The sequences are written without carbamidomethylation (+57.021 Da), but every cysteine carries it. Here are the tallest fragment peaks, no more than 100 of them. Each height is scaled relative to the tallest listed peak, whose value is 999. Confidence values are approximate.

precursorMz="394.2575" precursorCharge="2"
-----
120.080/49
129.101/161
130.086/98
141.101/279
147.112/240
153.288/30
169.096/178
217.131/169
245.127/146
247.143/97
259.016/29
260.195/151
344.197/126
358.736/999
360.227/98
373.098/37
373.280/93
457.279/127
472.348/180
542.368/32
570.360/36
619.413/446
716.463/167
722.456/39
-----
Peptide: APFVLLK
Conf.: 0.95
Next best: none
Elemental formula: C40H66N8O8 | Calculated monoisotopic mass: 786.5004 Da | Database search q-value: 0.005 | Neutral mass: 786.500 Da | Residues whose order the peaks leave open: none
Labelled peaks:
mz,ion
147.112,y1
260.195,y2
373.280,y3
472.348,y4
619.413,y5
716.463,y6
358.736,y6^2+
169.096,b2
129.101,y1-H2O
130.086,y1-NH3
141.101,a2
217.131,int PF-CO
245.127,int PF
247.143,int FV
344.197,int PFV
360.227,int FVL
457.279,int PFVL
570.360,int PFVLL
120.080,imm F

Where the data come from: Proteins were cut into peptides with trypsin. The instrument in this experiment was Orbitrap Exploris 480; ions were fragmented by HCD.